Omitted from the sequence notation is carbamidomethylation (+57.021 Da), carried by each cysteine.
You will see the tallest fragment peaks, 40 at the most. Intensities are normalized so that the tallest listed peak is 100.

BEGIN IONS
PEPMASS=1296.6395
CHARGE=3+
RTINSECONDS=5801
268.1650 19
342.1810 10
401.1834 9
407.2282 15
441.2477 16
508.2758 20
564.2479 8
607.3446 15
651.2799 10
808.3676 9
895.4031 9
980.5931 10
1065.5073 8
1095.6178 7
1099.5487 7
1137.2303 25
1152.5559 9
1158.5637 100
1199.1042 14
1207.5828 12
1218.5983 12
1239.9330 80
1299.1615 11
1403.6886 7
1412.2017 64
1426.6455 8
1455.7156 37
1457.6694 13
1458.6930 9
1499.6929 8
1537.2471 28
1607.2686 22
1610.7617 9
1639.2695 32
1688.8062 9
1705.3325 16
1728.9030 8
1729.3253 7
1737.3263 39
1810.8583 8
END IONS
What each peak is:
- 1239.9330: y33(3+)
- 1412.2017: y25(2+)
- 1737.3263: y31(2+)
- 1455.7156: y26(2+)
- 1639.2695: y29(2+)
- 1537.2471: y27(2+)
- 508.2758: y4
- 268.1650: b3
- 441.2477: PFPV internal
- 1705.3325: y31-CH4SO(2+)
- 407.2282: y3
- 607.3446: y5
- 1199.1042: y21(2+)
- 1207.5828: y32(3+)
- 1299.1615: y23(2+)
- 651.2799: PVGM[Oxidation]YS internal
- 980.5931: y8
- 342.1810: PFP internal
- 1610.7617: y28(2+)
- 401.1834: PVGM[Oxidation] internal
- 1688.8062: y30(2+)
- 1810.8583: y32(2+)
- 564.2479: PVGM[Oxidation]Y internal
- 1065.5073: b10
- 1403.6886: y25-NH3(2+)
- 1095.6178: y9
Best candidate: GIPFPVGM[Oxidation]YSPESLSLAENTSNVRDDDIFIVTYPK
Confidence in the match: probable
Could also be: none
PTMs: oxidation on M8; Chemical formula: C175H267N41O57S; Calculated mass: 3886.8975 Da; Share of listed intensity explained: 68%; Bond coverage: 16 of 34; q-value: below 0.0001; From protein: Sulfotransferase 2B1 (Sult2b1, O35400); Residues: 33-67; Measured neutral mass: 3886.897 Da

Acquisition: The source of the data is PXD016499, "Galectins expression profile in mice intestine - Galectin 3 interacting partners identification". The sample comes from Mus musculus. Experimental condition: strain: C57BL/6; material: jejunum enterocytes. The proteins had been digested by trypsin. MS/MS fragmentation: HCD.